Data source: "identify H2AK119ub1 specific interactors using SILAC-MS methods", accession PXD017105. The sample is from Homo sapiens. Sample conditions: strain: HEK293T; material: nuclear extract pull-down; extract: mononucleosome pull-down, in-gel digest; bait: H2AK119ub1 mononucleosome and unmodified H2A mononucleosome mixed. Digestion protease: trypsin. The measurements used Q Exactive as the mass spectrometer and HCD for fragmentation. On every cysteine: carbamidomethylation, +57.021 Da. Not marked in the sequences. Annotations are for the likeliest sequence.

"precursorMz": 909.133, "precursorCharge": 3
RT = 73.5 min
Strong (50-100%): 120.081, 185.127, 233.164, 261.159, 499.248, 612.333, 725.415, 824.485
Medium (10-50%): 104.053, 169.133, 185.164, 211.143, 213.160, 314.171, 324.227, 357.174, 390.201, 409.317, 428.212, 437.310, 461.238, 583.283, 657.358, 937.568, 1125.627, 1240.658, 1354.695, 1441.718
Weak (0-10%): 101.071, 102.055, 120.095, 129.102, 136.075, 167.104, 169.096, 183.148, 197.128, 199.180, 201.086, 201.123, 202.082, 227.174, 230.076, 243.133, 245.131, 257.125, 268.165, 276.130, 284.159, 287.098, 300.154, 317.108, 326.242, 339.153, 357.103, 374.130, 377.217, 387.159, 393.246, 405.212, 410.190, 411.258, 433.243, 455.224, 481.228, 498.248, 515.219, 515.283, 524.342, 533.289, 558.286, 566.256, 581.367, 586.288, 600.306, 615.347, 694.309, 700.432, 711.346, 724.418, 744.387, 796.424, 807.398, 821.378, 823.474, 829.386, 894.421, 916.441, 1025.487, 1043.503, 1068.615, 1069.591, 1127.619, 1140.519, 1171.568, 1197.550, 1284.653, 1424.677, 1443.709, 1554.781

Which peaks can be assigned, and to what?
725.415 [y7], 824.485 [y8], 233.164 [a2], 261.159 [b2], 499.248 [y5], 120.081 [immonium F], 612.333 [y6], 185.127 [y1], 428.212 [y4], 937.568 [y9], 390.201 [b3], 461.238 [b4], 357.174 [y3], 1125.627 [y11], 1441.718 [y14], 657.358 [b6], 104.053 [immonium M], 1354.695 [y13], 169.133 [int. PV-CO], 213.160 [int. LV], 185.164 [int. LV-CO], 1240.658 [y12], 583.283 [int. PVSGNQ], 314.171 [int. LEA], 101.071 [immonium Q], 197.128 [int. PV], 744.387 [b7], 287.098 [int. NDG], 1068.615 [y10], 1171.568 [b11], 243.133 [int. LE], 326.242 [int. LVI], 201.123 [int. LS], 201.086 [int. EA], 230.076 [int. ND], 1284.653 [b12], 387.159 [int. SGNQ], 317.108 [int. SND], 1043.503 [b10], 227.174 [int. IL], 455.224 [int. PVSGN], 374.130 [int. SNDG], 245.131 [int. ML], 284.159 [int. PVS], 202.082 [int. SN], 199.180 [int. IL-CO], 102.055 [immonium E], 558.286 [b5], 257.125 [int. QQ], 433.243 [a4], 268.165 [int. APV], 169.096 [int. AP], 300.154 [y2]

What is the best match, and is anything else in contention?
- FLEAPVSGNQQLSNDGMLVILAAGDR[+10.0083] | 0.99

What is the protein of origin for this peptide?
Cytokine-like nuclear factor N-PAC (GLYR1, Q49A26), residues 382 to 407.